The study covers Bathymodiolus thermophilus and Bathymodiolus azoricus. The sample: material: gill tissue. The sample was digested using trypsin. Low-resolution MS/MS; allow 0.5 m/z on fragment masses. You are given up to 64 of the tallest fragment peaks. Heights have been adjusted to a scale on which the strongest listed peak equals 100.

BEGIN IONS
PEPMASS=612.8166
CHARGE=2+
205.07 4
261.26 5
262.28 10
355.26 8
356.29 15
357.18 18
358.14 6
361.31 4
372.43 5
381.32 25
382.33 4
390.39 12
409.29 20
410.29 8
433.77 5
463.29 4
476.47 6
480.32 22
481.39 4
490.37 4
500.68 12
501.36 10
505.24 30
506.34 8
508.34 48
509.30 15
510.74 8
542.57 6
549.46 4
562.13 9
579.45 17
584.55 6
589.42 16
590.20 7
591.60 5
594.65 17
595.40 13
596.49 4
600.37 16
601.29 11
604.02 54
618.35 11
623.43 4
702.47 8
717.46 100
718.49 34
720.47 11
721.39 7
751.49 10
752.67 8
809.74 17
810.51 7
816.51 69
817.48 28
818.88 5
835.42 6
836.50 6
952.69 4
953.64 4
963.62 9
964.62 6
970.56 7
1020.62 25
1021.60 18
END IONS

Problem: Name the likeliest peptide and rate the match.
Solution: GFGFVVLDEGGK - 0.99

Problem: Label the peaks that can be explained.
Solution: 717.46 y7, 816.51 y8, 604.02 p-H2O^2+, 508.34 b5, 718.49 y7 M+1, 505.24 y5, 1020.62 y10, 381.32 a4, 480.32 a5, 409.29 b4, 1021.60 b10, 579.45 a6, 600.37 y6-H2O, 589.42 b6-H2O, 509.30 b5 M+1, 390.39 y4, 720.47 b7, 618.35 y6, 262.28 b3, 963.62 y9, 506.34 y5 M+1, 702.47 b7-H2O, 410.29 b4 M+1, 835.42 b8, 584.55 y11^2+, 261.26 y3, 490.37 b5-H2O, 205.07 b2

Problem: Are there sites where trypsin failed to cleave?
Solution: None.